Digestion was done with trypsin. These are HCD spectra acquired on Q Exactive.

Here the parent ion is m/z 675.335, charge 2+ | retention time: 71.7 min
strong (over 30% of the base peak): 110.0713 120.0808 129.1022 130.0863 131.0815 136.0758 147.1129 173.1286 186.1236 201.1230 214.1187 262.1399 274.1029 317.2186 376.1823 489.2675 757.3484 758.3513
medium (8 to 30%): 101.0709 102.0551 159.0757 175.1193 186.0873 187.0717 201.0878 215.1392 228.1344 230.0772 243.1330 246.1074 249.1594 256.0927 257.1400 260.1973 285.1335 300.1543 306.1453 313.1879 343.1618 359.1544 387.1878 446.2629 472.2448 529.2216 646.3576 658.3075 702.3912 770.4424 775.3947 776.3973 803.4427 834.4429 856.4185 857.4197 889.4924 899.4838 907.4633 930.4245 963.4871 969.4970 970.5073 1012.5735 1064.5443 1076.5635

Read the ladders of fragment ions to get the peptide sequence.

The precursor at m/z 675.335 with charge 2+ has a neutral mass of 1348.655 Da.

y ions in order from the C-terminus, measured from water plus a proton (19.018):
y1 147.1129: +128.0951 = K
y2 260.1973: +113.0844 = L/I
y3 317.2186: +57.0213 = G
y4 446.2629: +129.0443 = E
y? 834.4429: +388.1800 = a gap of unknown composition
y? 963.4871: +129.0442 = E
y? 1076.5635: +113.0764 = L/I
What remains between the final y ion and the whole peptide (MH+)? 273.10 = possibly C(+57.02) + L/I, or S + W (order not shown)

b series | from N-terminus | start H+ (1.007):
b1 159.0757: +158.0684 = T with the terminal +57.02
b2 274.1029: +115.0272 = D
b3 387.1878: +113.0849 = L/I

These steps get as far as [Carbamidomethyl]-TDLE(388.1800 Da)EGLK, leaving the gaps open. I and L are not distinguished.

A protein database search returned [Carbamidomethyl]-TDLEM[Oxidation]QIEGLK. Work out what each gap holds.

M[Oxidation]QI accounts for the 388.1800 gap (calc. 388.178).
Whole peptide: calculated 1348.654 Da, measured 1348.655.

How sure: 85%
Matched peaks: Imm-Q = 101.0709, Imm-E = 102.0551, y1-H2O = 129.1022, y1-NH3 = 130.0863, a1 = 131.0815, y1 = 147.1129, b1 = 159.0757, a2 = 246.1074, b2-H2O = 256.0927, y2 = 260.1973, b2 = 274.1029, int IEG = 300.1543, y3 = 317.2186, b3 = 387.1878, y4 = 446.2629, y7-CH4SO = 770.4424, y7 = 834.4429, y8-CH4SO = 899.4838, y8 = 963.4871, y9-CH4SO = 1012.5735, y9 = 1076.5635